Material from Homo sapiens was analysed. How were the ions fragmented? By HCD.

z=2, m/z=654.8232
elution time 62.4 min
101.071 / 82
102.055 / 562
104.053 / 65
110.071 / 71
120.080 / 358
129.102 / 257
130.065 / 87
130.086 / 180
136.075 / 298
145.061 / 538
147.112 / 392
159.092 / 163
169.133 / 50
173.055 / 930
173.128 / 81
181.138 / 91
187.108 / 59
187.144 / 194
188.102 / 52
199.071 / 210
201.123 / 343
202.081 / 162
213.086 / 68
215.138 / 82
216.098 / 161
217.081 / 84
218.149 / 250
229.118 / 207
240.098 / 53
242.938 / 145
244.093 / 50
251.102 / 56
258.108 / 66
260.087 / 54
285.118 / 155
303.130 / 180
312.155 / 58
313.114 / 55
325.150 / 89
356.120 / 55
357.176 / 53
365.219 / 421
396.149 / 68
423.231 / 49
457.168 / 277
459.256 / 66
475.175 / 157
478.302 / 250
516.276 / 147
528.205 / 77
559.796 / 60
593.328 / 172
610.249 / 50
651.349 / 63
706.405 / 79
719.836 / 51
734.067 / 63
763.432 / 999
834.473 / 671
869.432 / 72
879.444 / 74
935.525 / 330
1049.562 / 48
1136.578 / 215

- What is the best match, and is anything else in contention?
  (+43.01)-ESNTAGLDIFAK (prob. 0.99)

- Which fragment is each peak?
  763.432: y7 | 173.055: b1 | 834.473: y8 | 102.055: imm(E) | 145.061: a1 | 365.219: y3 | 147.112: y1 | 120.080: imm(F) | 201.123: y2-17 | 935.525: y9 | 457.168: b4-18 | 129.102: y1-18 | 218.149: y2 | 478.302: y4 | 1136.578: y11 | 229.118: internal LD | 303.130: internal SNT | 130.086: y1-17 | 593.328: y5 | 202.081: internal SN | 216.098: internal NT | 475.175: b4 | 285.118: internal SNT-18 | 516.276: y10-18^2 | 706.405: y6 | 528.205: b5-18 | 459.256: y9-18^2 | 559.796: y11-18^2 | 356.120: b3-18 | 260.087: b2 | 357.176: internal AGLD | 188.102: internal NT-28 | 1049.562: y10

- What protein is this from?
  Chloride intracellular channel protein 1 (CLIC1, O00299), residues 102 to 113.

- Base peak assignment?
  m/z 763.432 is labelled y7, which refers to the last 7 residues (GLDIFAK), charge 1+.

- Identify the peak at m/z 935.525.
  The signal at m/z 935.525 corresponds to y9, namely the last 9 residues (TAGLDIFAK), charge 1+.

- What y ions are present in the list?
  y1, y2, y3, y4, y5, y6, y7, y8, y9, y10 and y11.